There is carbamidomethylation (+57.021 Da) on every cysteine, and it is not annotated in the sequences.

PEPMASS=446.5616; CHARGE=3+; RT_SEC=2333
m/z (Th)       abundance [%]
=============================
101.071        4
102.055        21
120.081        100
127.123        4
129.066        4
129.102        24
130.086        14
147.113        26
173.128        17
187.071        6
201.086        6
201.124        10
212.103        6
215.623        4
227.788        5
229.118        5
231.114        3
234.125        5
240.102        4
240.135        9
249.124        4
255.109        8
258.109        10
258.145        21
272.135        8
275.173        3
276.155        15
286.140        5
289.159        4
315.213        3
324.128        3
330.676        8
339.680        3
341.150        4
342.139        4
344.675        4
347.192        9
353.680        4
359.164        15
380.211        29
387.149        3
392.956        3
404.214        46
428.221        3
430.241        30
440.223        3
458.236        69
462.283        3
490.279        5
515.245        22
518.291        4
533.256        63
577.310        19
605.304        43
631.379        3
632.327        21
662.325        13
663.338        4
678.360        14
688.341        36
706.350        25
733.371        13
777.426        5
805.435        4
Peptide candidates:
  DRSVFTVEGAEK, probability 99%
Modified residues: none
Explained intensity: 85%
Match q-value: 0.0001
Protein: Myosin-binding protein C, cardiac-type (Mybpc3, O70468)
Location: 728-739
Precursor neutral mass: 1336.663 Da
Labelled peaks: int(GA-CO) (101.071); imm(E) (102.055); imm(F) (120.081); int(GA) (129.066); y1-H2O+ (129.102); y1-NH3+ (130.086); y1+ (147.113); int(TV-CO) (173.128); int(EG) (187.071); int(AE) (201.086); int(TV) (201.124); int(VE) (229.118); int(FT-H2O) (231.114); int(FT) (249.124); b2-NH3+ (255.109); int(EGA) (258.109); y2-H2O+ (258.145); b2+ (272.135); y2+ (276.155); int(VEG) (286.140); b3-NH3+ (342.139); b6-H2O++ (344.675); y3+ (347.192); b6++ (353.680); b3+ (359.164); int(EGAE) (387.149); y4+ (404.214); a4+ (430.241); b4-H2O+ (440.223); b4+ (458.236); int(RSVF) (490.279); y5-H2O+ (515.245); y5+ (533.256); a5+ (577.310); b5+ (605.304); y6+ (632.327); a6+ (678.360); b6-H2O+ (688.341); b6+ (706.350); y7+ (733.371)

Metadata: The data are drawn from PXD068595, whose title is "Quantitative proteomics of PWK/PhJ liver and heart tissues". The sample was obtained from Mus musculus. Recorded for this sample: strain: PWK/PhJ; material: heart. Enzyme used for proteolysis: trypsin. Mass spectrometer: Orbitrap Exploris 480. Fragmentation method: HCD.